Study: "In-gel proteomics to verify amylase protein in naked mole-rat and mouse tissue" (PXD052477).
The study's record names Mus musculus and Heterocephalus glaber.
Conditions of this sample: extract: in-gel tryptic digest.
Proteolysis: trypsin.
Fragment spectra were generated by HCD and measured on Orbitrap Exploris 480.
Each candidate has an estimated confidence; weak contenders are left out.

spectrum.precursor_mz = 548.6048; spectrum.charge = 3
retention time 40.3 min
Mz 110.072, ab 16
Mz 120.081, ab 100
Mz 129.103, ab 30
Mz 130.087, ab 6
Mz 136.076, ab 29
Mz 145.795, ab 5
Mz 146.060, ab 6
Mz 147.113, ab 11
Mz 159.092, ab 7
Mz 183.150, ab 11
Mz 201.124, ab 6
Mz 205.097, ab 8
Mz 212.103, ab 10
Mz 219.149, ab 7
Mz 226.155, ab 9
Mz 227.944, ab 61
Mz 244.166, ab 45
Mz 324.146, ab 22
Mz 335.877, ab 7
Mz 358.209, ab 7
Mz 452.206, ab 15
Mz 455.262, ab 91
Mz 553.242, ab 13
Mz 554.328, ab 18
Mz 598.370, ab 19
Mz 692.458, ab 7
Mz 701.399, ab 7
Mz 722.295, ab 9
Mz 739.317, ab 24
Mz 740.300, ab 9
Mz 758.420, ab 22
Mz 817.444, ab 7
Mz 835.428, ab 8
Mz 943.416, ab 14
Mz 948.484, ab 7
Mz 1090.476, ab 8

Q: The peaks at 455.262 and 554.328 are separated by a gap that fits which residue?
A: gap=99.066; residue=valine (V); residue mass=99.068

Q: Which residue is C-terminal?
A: It is lysine (K).

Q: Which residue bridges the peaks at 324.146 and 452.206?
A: For a gap of 128.060, the match is glutamine (Q), with residue mass 128.059.

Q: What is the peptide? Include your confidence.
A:
1) WHQTADFGFVPNPK: 99%

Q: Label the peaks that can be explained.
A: y1 at 147.113, y2 at 244.166, y3 at 358.209, y4 at 455.262, y5 at 554.328, y6 at 701.399, y7 at 758.420, b2 at 324.146, b3 at 452.206, b6 at 739.317, b8 at 943.416, b9 at 1090.476, y1-H2O at 129.103, y1-NH3 at 130.087, y2-H2O at 226.155, b6-NH3 at 722.295, internal-FG at 205.097, internal-PN at 212.103, H immonium at 110.072, F immonium at 120.081, W immonium at 159.092

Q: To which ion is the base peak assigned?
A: The signal at m/z 120.081 corresponds to F immonium, namely the immonium ion of phenylalanine.

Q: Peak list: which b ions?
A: b2, b3, b6, b8 and b9.